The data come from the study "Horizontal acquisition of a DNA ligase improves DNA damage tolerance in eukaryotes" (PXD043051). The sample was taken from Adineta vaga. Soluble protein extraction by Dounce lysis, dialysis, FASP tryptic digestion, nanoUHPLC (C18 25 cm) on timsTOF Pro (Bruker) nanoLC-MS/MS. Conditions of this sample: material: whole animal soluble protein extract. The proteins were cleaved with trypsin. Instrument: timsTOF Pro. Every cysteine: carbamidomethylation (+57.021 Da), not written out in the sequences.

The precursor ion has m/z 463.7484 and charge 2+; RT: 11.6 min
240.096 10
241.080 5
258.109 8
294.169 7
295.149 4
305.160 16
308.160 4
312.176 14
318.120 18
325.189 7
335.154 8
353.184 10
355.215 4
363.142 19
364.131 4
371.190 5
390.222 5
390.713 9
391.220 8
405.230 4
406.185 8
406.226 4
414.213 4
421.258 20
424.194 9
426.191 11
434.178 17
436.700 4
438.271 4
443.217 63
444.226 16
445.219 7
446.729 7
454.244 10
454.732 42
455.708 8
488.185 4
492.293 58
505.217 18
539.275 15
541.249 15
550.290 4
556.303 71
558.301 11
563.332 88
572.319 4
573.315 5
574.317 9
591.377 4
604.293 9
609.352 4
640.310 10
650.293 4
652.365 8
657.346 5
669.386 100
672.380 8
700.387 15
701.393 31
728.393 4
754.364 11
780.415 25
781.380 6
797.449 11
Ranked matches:
1. EQILMHR (confidence 0.98)
Precursor mass error: +2.0 ppm
Explained intensity: 39%
Precursor neutral mass: 925.482 Da
Order not shown by the fragments: H6-R7
Peak identities:
- b2-H2O, 240.096
- b2-NH3, 241.080
- b2, 258.109
- y2-H2O, 294.169
- y2-NH3, 295.149
- y2, 312.176
- b3-H2O, 353.184
- b3, 371.190
- y6-NH3²⁺, 390.713
- y3-NH3, 426.191
- y3, 443.217
- y4-NH3, 539.275
- y4, 556.303
- y5-NH3, 652.365
- y5, 669.386
- y6-NH3, 780.415
- y6, 797.449